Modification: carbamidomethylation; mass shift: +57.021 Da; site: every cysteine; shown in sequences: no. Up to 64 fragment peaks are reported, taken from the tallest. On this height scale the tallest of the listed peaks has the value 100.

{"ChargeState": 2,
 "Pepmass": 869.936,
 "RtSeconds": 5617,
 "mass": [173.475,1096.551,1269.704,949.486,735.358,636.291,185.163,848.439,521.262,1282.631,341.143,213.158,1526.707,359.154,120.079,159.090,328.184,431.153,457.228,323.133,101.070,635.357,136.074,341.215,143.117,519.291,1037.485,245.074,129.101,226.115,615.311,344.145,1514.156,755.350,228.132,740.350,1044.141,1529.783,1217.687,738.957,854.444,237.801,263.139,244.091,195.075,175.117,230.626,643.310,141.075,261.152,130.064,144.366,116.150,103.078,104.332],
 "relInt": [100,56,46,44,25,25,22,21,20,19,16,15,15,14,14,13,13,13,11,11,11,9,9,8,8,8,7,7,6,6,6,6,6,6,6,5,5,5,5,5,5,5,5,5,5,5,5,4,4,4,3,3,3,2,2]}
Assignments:
175.117  y1 +R
521.262  y5
636.291  y6 +D
735.358  y7 +V
848.439  y8 +L
949.486  y9 +T
1096.551  y10 +F
1282.631  y11 +W
1526.707  y13 +DE
213.158  b2 +IV
328.184  b3 +D
457.228  b4 +E
643.310  b5 +W
185.163  a2
615.311  a5
245.074  internal DE
344.145  internal VDE
431.153  internal DEW
120.079  immonium F
159.090  immonium W
Top hit: IVDEWFTLVDTSTGR
Conf.: confident, 99%
PTMs: none; Formula: C78H119N19O26; Bond coverage: 10 of 14; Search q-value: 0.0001; Observed mass: 1737.857 Da; Stretches of unproven order: I1-V2, T11-G14

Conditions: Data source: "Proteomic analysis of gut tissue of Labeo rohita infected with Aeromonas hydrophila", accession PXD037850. Sample organism: Labeo rohita. Proteomic comparison of intestine tissue of Labeo rohita (rohu) infected with Aeromonas hydrophila versus PBS-injected controls, sampled 48 hours after challenge. Label-free discovery proteomics on four pooled samples per group, with targeted SRM validation. Protein digestion was performed with trypsin. Mass spectrometer Orbitrap Fusion, fragmentation HCD.